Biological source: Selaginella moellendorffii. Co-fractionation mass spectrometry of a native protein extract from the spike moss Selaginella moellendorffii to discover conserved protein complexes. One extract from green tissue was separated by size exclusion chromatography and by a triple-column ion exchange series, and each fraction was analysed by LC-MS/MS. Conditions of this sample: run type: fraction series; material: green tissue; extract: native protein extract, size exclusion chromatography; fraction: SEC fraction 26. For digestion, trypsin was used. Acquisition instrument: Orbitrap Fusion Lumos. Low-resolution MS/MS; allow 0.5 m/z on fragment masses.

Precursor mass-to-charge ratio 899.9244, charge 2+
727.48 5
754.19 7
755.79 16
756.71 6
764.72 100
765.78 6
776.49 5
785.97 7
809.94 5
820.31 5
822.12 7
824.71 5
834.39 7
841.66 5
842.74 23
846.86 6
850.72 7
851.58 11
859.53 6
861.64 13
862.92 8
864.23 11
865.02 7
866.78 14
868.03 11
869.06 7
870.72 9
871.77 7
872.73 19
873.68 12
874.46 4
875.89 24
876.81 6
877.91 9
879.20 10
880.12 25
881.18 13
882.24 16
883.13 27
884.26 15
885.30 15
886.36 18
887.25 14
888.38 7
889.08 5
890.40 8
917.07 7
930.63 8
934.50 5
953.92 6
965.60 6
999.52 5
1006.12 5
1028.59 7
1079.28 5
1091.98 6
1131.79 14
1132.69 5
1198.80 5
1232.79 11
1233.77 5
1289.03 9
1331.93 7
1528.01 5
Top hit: DGVPVVTSNSDGNSHWK
Assignment confidence: fairly high
PTMs: none
Monoisotopic mass: 1797.8282 Da
Precursor error: +3.4 ppm
Bond coverage: 6 of 16
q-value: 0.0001
Neutral mass: 1797.834 Da
Residues whose order the peaks leave open: G2-V3, P4-V5, S8-N9, S10-K17
Annotated peaks: 755.79 (b8 or y14-H2O^2) | 764.72 (y14^2) | 841.66 (a9) | 842.74 (y16^2) | 851.58 (b9-H2O) | 930.63 (y8) | 1131.79 (y10) | 1132.69 (y10 iso1) | 1232.79 (y11) | 1233.77 (y11 iso1) | 1331.93 (y12) | 1528.01 (y14)